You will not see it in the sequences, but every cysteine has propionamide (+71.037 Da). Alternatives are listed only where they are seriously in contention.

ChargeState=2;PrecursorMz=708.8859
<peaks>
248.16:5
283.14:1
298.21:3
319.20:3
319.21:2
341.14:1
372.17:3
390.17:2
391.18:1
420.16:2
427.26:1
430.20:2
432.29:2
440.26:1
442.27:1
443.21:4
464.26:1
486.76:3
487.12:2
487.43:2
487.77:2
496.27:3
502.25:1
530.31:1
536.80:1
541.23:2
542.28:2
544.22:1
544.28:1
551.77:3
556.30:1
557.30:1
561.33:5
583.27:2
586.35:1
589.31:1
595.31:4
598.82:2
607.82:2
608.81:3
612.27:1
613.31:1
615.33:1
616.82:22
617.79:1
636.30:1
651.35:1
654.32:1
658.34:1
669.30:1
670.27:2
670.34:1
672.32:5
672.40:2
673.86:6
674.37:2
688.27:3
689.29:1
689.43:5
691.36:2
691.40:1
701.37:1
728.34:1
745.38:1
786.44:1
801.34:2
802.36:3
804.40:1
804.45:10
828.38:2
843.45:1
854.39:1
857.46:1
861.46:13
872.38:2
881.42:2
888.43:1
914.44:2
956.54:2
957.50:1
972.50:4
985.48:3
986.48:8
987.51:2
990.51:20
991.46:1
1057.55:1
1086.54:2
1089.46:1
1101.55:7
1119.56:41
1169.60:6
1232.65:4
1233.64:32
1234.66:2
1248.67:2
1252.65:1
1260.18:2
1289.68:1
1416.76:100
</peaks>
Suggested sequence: AIIEEGDKEIATK
Estimated confidence: high
Share of listed intensity explained: 64%; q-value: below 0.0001; Protein match: DnaJ homolog subfamily C member 13 (DNAJC13, O75165); Protein's organism: Homo sapiens; Precursor neutral mass: 1415.757 Da
Assigned peaks:
y2: 248.16
b3: 298.21
y3: 319.20
IEE internal: 372.17
b4: 427.26
y4: 432.29
KEIA internal: 442.27
y9-H2O++: 486.76
y10-NH3++: 551.77
b5: 556.30
y5: 561.33
b6-H2O: 595.31
y11-H2O++: 607.82
b6: 613.31
y11++: 616.82
y6-NH3: 672.40
y6: 689.43
b7: 728.34
y7-H2O: 786.44
y7: 804.45
y8-H2O: 843.45
y8: 861.46
a9: 957.50
y9-H2O: 972.50
b9: 985.48
y9: 990.51
y10-H2O: 1101.55
y10: 1119.56
b11: 1169.60
y11: 1232.65
b12-H2O: 1252.65
precursor: 1416.76

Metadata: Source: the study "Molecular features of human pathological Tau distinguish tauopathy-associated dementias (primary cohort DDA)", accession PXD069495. Organism: Homo sapiens. Experimental condition: material: cerebral cortex; clinical group: Alzheimer disease; extract: sarkosyl-insoluble fraction. Digestion: trypsin. Instrument used: timsTOF Pro.